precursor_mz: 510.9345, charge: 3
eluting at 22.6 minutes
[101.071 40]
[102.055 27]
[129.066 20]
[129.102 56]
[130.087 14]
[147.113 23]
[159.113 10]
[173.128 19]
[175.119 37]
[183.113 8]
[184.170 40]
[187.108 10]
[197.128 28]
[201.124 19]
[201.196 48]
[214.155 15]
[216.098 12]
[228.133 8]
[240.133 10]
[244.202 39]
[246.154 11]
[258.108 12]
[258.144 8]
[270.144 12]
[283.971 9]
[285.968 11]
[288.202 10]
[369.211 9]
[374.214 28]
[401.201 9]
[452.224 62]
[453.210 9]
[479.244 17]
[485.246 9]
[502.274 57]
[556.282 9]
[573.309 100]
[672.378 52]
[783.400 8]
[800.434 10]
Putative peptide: LSSVQESQVAQQAR
Reliability: 99%
Alternatives: nothing close
Modified residues: none
Precursor mass error: +1.2 ppm
Share of listed intensity explained: 54%
From protein: Apolipoprotein C-III (APOC3, P02656)
Precursor neutral mass: 1529.782 Da
Labelled peaks:
y_5+: 573.309
y_4+: 502.274
y_6+: 672.378
imm Q: 101.071
y_1+: 175.119
y_3+: 374.214
imm E: 102.055
a_2+: 173.128
b_2+: 201.124
int. QE: 258.108
int. SQ: 216.098
b_3-H2O+: 270.144
y_2+: 246.154
int. SV: 187.108
int. SV-CO: 159.113
y_7+: 800.434
b_4-H2O+: 369.211
y_4-NH3+: 485.246
y_5-NH3+: 556.282
int. VQ: 228.133
b_2-H2O+: 183.113
y_7-NH3+: 783.400

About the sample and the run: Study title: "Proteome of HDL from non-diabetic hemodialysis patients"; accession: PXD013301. Derived from Homo sapiens. Conditions of this sample: material: HDL from plasma; clinical group: hemodialysis, non-diabetic. Proteins were cut into peptides with trypsin. The instrument was Q Exactive.